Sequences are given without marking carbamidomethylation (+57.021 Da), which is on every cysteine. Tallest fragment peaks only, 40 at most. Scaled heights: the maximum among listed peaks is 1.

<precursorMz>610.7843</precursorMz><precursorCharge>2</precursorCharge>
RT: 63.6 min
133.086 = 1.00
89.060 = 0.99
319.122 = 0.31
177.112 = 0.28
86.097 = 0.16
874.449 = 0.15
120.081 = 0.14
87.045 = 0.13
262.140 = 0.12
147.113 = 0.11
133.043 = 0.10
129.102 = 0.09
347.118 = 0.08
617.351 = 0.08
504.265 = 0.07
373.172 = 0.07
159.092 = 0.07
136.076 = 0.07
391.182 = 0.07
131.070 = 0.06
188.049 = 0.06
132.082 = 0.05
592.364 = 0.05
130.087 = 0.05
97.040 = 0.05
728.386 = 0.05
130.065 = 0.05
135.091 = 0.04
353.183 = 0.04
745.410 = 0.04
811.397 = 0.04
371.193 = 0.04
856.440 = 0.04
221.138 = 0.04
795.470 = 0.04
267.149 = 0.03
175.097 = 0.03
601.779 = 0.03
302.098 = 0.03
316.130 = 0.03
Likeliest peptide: CWEQLLEDK, 0.99
Formula: C53H81N13O18S
Calculated monoisotopic mass: 1219.5543 Da
Mass error: -0.2 ppm
Intensity explained: 35%
Measured neutral mass: 1219.554 Da
Order not shown by the fragments: C1-W2
Assigned peaks:
133.086 = 1.00 none
89.060 = 0.99 none
319.122 = 0.31 a2
177.112 = 0.28 none
86.097 = 0.16 L/I immonium
874.449 = 0.15 y7
120.081 = 0.14 none
87.045 = 0.13 none
262.140 = 0.12 y2
147.113 = 0.11 y1
133.043 = 0.10 a1
129.102 = 0.09 y1-H2O
347.118 = 0.08 b2
617.351 = 0.08 y5
504.265 = 0.07 y4
373.172 = 0.07 y3-H2O
159.092 = 0.07 W immonium
136.076 = 0.07 none
391.182 = 0.07 y3
131.070 = 0.06 none
188.049 = 0.06 none
132.082 = 0.05 none
592.364 = 0.05 none
130.087 = 0.05 y1-NH3
97.040 = 0.05 none
728.386 = 0.05 y6-NH3
130.065 = 0.05 none
135.091 = 0.04 none
353.183 = 0.04 EQL-H2O internal
745.410 = 0.04 y6
811.397 = 0.04 none
371.193 = 0.04 EQL internal
856.440 = 0.04 y7-H2O
221.138 = 0.04 none
795.470 = 0.04 none
267.149 = 0.03 none
175.097 = 0.03 none
601.779 = 0.03 prec-H2O++
302.098 = 0.03 none
316.130 = 0.03 none

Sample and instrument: Sampled organism(s): Homo sapiens. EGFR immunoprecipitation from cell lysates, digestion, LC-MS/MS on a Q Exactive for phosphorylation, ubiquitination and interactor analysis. Conditions of this sample: material: cells; genotype: EGFR T1041A; treatment: EGF; extract: EGFR immunoprecipitate; method: AP-MS, Q Exactive. enzyme=trypsin. How were the ions fragmented? By HCD.